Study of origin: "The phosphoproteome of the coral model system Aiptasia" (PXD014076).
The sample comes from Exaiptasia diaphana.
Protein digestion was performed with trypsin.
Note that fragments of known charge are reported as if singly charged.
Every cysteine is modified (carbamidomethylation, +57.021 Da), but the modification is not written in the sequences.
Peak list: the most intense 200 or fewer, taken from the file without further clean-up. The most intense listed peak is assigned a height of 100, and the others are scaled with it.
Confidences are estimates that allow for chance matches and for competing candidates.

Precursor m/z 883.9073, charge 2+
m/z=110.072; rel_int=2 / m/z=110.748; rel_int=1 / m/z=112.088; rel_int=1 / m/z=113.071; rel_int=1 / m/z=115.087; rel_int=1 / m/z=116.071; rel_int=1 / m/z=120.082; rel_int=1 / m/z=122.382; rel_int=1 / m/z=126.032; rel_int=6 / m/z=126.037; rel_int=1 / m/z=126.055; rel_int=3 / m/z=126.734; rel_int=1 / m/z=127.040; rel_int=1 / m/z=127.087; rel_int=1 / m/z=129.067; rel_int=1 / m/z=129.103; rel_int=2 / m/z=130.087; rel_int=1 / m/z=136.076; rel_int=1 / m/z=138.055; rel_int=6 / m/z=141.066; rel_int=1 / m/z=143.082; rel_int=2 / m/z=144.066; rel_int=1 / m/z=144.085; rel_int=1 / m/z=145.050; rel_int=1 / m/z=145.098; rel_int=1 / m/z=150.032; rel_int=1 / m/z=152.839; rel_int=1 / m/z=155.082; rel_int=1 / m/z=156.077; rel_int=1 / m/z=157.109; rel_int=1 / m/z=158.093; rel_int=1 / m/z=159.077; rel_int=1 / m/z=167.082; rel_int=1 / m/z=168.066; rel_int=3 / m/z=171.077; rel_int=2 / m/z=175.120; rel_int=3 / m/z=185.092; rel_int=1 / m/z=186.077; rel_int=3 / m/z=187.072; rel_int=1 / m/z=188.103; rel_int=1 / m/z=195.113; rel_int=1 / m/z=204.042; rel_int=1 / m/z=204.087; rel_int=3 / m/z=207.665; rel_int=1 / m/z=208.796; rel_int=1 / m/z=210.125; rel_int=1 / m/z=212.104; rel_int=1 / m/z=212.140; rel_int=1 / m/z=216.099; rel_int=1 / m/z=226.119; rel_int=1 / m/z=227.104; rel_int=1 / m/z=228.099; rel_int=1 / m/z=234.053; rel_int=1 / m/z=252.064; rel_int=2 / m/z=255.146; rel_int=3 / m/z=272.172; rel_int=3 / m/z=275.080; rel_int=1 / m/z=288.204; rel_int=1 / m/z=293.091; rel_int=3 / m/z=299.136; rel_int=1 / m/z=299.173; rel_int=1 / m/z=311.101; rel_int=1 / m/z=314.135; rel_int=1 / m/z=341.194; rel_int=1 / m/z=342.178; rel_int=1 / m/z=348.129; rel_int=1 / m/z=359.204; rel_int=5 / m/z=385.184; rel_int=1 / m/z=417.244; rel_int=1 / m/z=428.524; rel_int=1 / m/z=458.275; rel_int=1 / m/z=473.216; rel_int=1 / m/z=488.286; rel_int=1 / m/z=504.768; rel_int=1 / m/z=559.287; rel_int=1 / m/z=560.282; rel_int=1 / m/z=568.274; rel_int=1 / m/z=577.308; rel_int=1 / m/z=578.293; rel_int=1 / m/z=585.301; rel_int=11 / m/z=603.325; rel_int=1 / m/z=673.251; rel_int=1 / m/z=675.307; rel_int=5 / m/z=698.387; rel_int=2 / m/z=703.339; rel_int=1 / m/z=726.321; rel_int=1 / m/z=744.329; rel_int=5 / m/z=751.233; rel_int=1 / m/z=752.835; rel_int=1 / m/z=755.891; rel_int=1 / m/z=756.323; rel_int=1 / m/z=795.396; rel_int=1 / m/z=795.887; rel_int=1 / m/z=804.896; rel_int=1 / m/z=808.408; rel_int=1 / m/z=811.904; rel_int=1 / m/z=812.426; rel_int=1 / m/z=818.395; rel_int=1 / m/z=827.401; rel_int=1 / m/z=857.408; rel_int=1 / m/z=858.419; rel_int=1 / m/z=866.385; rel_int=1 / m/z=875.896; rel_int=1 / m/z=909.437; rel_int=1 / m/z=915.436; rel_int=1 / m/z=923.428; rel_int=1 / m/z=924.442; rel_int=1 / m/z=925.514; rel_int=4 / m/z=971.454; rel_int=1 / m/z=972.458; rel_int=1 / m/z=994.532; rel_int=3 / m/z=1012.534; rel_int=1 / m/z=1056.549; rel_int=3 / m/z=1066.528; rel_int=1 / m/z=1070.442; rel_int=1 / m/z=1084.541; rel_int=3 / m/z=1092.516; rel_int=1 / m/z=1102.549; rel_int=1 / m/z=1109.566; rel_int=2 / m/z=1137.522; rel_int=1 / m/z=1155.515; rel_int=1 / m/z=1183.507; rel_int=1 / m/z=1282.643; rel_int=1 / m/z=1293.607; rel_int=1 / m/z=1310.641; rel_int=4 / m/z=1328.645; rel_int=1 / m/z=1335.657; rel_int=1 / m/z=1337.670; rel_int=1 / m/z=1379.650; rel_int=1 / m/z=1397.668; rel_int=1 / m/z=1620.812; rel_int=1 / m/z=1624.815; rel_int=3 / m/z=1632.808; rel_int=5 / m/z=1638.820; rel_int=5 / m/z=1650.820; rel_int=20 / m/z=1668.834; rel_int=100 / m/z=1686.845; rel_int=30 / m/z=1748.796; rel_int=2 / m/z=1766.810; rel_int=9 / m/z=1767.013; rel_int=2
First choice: GTASSRDS[Phospho]LNLPESPR
Confidence in the match: 0.99
Modified residues: phosphorylation on S8 | Theoretical neutral mass: 1765.7996 Da | Mass error: +0.2 ppm | Bonds covered: 10 of 15 | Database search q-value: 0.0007 | Measured neutral mass: 1765.800 Da | Residues whose order the peaks leave open: G1-T2, A3-R6, P12-E13
Interpreted peaks:
- Imm-R-NH3, 112.088
- b_2-H2O, 141.066
- y_1-H2O, 157.109
- y_1-NH3, 158.093
- b_2, 159.077
- y_1, 175.120
- b_3-H2O, 212.104
- y_2-NH3, 255.146
- y_2, 272.172
- b_4-H2O, 299.136
- int. PES, 314.135
- y_3-H2O, 341.194
- y_3-NH3, 342.178
- y_3, 359.204
- b_6, 560.282
- y_5-NH3, 568.274
- y_5, 585.301
- b_7, 675.307
- y_6, 698.387
- b_8-H3PO4, 744.329
- y_14-H3PO4++, 755.891
- y_7-NH3, 795.396
- y_7, 812.426
- b_9-H3PO4, 857.408
- y_8, 925.514
- b_10-H3PO4, 971.454
- b_10-H3PO4 13C, 972.458
- y_9-H3PO4, 994.532
- b_11-H3PO4, 1084.541
- y_9, 1092.516
- y_10-H3PO4, 1109.566
- b_13-H3PO4, 1310.641
- b_14-H3PO4, 1397.668
- prec, 1766.810